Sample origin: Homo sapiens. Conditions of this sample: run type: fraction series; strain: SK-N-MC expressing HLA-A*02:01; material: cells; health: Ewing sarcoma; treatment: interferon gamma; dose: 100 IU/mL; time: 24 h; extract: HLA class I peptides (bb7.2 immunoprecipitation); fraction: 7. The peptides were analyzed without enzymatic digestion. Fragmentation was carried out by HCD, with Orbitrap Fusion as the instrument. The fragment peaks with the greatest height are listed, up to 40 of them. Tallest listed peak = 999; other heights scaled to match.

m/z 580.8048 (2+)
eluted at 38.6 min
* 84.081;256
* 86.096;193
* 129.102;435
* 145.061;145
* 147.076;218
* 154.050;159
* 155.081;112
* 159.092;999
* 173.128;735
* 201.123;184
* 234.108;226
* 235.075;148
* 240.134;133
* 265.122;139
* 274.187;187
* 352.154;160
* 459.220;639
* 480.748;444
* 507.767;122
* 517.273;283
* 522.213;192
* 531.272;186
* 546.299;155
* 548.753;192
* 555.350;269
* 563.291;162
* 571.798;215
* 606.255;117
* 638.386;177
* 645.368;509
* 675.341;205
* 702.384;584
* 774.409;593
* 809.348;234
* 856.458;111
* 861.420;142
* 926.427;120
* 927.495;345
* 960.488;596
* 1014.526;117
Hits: {"KIAELM(+15.99)PGASGA": "90%"}
Modified residues: oxidation on M6 | Elemental formula: C49H85N13O17S | Calculated mass: 1159.5907 Da | Precursor mass error: +3.7 ppm | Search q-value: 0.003 | Protein match: 26S proteasome regulatory subunit 8 (PSMC5, P62195) | Residues: 346-357 | Taxon: Homo sapiens | Neutral mass: 1159.595 Da
Peaks accounted for: {"y2": 147.076, "y3": 234.108, "y6": 459.220, "y7": 606.255, "b5": 555.350, "b6": 702.384, "b8": 856.458, "b9": 927.495, "b10": 1014.526, "b10^2": 507.767, "b6-CH4SO": 638.386, "precursor-H2O^2": 571.798, "Imm-K-NH3": 84.081, "Imm-L/I": 86.096}